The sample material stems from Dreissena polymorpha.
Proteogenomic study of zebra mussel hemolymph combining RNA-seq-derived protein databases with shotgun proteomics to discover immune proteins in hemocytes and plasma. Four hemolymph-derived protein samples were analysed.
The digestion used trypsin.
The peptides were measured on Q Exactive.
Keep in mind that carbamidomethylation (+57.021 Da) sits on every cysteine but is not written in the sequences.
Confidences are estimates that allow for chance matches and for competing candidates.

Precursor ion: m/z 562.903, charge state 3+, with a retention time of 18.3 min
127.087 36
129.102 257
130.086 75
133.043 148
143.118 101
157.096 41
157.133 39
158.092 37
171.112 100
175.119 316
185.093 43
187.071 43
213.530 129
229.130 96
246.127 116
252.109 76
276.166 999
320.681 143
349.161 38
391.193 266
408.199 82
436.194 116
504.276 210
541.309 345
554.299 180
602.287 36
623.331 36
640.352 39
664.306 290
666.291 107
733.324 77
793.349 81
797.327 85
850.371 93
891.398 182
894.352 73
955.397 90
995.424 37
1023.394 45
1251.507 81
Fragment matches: 133.043 C(cam) immonium | 157.096 a2 | 158.092 y1-NH3 | 175.119 y1 | 185.093 b2 | 187.071 internal-GE | 252.109 internal-NH | 276.166 y2 | 349.161 internal-PNH | 391.193 y3 | 408.199 a4 | 436.194 b4 | 504.276 y4 | 664.306 y5 | 793.349 y6 | 850.371 y7 | 894.352 b9 | 1023.394 b10 | 1251.507 y11
Leading candidate: SPNHPCGSGECIDTR, 0.99
Modified residues: only the fixed ones
Calculated mass: 1685.6886 Da
Matched intensity: 57%
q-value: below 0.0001
Observed mass: 1685.687 Da
Stretches of unproven order: S1-P2, N3-H4, P5-S8